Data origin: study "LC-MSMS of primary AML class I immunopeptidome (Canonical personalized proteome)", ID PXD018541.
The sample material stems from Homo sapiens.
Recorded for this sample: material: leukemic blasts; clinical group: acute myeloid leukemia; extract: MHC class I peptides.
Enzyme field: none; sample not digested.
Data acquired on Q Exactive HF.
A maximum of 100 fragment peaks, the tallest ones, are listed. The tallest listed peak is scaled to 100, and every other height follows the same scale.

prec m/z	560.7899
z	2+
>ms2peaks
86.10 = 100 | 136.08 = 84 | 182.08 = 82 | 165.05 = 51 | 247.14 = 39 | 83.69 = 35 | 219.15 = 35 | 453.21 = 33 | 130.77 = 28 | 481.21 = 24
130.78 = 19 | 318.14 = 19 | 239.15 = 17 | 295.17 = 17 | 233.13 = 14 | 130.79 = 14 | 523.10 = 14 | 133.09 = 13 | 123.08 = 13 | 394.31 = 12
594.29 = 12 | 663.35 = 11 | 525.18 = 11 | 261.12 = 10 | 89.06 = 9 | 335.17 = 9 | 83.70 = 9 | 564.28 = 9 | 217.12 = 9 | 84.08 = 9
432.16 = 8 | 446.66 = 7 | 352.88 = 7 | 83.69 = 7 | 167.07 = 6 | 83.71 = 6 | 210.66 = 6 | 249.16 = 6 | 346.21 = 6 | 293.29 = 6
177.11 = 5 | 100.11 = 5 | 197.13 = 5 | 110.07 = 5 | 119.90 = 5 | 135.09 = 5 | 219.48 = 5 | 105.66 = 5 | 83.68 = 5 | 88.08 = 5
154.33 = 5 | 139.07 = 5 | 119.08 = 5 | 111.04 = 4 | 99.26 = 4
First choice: VFVPYGYLY [firm]
Mods: none; Molecular formula: C59H77N9O13; Intensity explained: 51%; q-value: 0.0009; Species: Homo sapiens; Measured neutral mass: 1119.565 Da
Annotation:
mz,ion
182.08,y1+ +Y
295.17,y2+ +L
247.14,b2+ +VF
346.21,b3+ +V
663.35,b6+ +PYG
219.15,a2+
197.13,VP internal
233.13,PY-CO internal
261.12,PY internal
318.14,PYG internal
481.21,PYGY internal
594.29,PYGYL internal
86.10,L/I immonium
136.08,Y immonium